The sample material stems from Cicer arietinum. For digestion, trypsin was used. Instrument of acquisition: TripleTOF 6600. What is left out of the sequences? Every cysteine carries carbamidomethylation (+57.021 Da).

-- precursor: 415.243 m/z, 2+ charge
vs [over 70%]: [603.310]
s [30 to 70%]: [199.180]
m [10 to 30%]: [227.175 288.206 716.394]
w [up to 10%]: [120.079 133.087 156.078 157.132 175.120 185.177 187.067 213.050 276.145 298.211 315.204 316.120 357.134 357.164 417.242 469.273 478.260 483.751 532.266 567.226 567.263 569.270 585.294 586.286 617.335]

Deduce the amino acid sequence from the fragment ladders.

The precursor m/z of 415.243 at charge 2+ translates to a neutral mass of 828.471 Da.

y series, C-terminal end first, starting from the mass of water plus a proton (19.018):
y1 175.120: +156.102 = R
y2 288.206: +113.086 = L/I
y3 417.242: +129.036 = E
y4 532.266: +115.024 = D
y5 603.310: +71.044 = A
y6 716.394: +113.084 = L/I
Remainder from the last y ion to MH+: 113.08 = L/I

In the b series, reading runs from the N-terminus and begins at a proton (1.007):
b2 227.175: +226.168 = possibly L/I + L/I
b3 298.211: +71.036 = A

We match the spectrum to LLADELR, calculated mass 828.471 Da. Note that the steps do not separate L from I.

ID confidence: almost certain, 99%
Fragment matches: 175.120 y1; 288.206 y2; 417.242 y3; 532.266 y4; 603.310 y5; 716.394 y6; 227.175 b2; 298.211 b3; 585.294 y5-18; 586.286 y5-17; 199.180 a2